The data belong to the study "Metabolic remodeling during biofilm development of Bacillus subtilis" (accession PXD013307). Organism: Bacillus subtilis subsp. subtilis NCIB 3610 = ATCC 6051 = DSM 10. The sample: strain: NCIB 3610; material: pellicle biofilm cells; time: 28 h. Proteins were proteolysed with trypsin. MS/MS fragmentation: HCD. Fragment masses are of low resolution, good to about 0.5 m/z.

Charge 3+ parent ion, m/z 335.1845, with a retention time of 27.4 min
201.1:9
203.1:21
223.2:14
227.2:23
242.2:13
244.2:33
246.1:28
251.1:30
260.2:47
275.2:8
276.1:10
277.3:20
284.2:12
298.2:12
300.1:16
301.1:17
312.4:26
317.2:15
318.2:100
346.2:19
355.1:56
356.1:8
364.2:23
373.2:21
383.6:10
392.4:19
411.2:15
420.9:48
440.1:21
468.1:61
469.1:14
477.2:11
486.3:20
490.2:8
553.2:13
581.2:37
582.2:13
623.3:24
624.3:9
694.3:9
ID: YGC[Carbamidomethyl]HLILK (prob. 0.99)
Elemental formula: C46H74N12O11S
Theoretical neutral mass: 1002.5321 Da
Explained intensity: 25%
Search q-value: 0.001
Organism: Bacillus subtilis
Precursor neutral mass: 1002.532 Da
Residues the ladder does not order: L7-K8
Assigned peaks: 420.9 = y7++, 260.2 = y2+, 312.4 = y5++, 623.3 = y5+, 373.2 = y3+, 486.3 = y4+, 392.4 = y6++, 242.2 = y2-H2O+, 624.3 = y5+ iso1